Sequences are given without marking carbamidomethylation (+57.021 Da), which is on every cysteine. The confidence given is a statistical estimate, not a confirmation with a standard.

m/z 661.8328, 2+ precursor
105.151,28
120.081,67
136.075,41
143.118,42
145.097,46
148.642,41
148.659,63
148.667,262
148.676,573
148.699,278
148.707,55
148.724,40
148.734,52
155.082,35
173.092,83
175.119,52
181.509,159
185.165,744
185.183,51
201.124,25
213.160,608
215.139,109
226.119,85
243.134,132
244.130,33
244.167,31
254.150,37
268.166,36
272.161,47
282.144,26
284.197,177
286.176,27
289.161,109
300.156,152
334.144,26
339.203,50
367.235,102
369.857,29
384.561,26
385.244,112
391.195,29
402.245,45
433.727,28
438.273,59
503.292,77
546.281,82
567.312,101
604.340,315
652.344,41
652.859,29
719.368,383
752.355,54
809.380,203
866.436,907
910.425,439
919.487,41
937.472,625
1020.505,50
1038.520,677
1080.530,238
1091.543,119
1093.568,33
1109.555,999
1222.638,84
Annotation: 175.119 (y1 +R); 752.355 (y6); 809.380 (y7 +G); 910.425 (y8 +T); 1080.530 (y10 +GI); 243.134 (b2 +LE); 300.156 (b3 +G); 282.144 (b3-H2O); 215.139 (a2); 272.161 (a3); 120.081 (Imm-F)
Suggested sequence: LEGITGFEDSVR
ID confidence: probable, 90%
Could also be: nothing close
Mods: none | Calculated monoisotopic mass: 1321.6514 Da | Bonds covered: 6 of 11 | Protein: Eukaryotic translation initiation factor 3 subunit K (EIF3K, Q9UBQ5) | Protein positions: 128-139 | Termini: one end was not made by the enzyme | Residues whose order the peaks leave open: L1-E2, F7-V11

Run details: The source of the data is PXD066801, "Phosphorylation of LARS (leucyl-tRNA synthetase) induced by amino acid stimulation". Biological source: Homo sapiens. Sample conditions: strain: HEK293T; material: cells; genotype: overexpression of FLAG-tagged LARS; extract: anti-FLAG affinity purification, in-gel digest of LARS band. The protease used was trypsin. The measurements were made on Orbitrap Eclipse.